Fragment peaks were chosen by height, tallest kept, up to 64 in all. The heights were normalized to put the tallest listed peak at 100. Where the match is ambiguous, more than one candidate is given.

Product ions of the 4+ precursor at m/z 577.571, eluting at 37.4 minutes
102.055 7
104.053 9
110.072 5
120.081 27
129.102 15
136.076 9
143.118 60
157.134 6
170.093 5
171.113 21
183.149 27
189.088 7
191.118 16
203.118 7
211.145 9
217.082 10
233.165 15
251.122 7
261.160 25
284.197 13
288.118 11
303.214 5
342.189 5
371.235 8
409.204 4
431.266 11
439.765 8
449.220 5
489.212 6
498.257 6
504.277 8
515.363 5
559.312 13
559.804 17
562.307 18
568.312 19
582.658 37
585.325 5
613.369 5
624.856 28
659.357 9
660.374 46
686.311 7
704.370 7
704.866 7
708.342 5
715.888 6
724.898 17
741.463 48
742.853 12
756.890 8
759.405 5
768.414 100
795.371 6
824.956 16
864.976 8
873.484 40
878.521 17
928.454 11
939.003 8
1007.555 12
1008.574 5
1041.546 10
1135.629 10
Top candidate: GIIFMPISEAIQEHPELVRK [confident, 99%]
Molecular formula: C105H171N27O29S
Theoretical neutral mass: 2306.2457 Da
Explained intensity: 82%
Bond coverage: 14 of 19
Protein: FeS assembly protein SufB (Celly_1513, F0R9K5)
Protein's organism: Cellulophaga lytica
Neutral mass: 2306.255 Da
Annotation: 768.414 y13^2; 143.118 a2; 741.463 y6; 660.374 y11^2; 873.484 y15^2; 582.658 y15^3; 624.856 y10^2; 183.149 PI-28 internal; 120.081 imm F; 261.160 IF internal; 171.113 b2; 568.312 y9^2; 562.307 b5; 878.521 y7; 559.804 y9-17^2; 724.898 y12^2; 824.956 y14^2; 233.165 IF-28 internal; 129.102 y1-18; 284.197 b3; 559.312 y9-18^2; 288.118 SEA internal; 431.266 b4; 1135.629 y9; 1041.546 b10-18; 217.082 SE internal; 211.145 PI internal; 104.053 imm M; 659.357 b6; 864.976 y15-17^2; 439.765 y7^2; 371.235 y6^2; 939.003 y16^2; 189.088 SE-28 internal; 102.055 imm E; 715.888 y12-18^2; 498.257 PISEA internal; 759.405 y13-18^2; 110.072 imm H; 303.214 y2; 515.363 y4

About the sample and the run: The study's record names Cellulophaga lytica and Pseudosulfitobacter pseudonitzschiae. Experimental condition: material: cells from agar colonies; medium: RMAR agar (1.2% agar). Cleavage enzyme: trypsin. Recorded with HCD fragmentation (instrument: Orbitrap Exploris 480).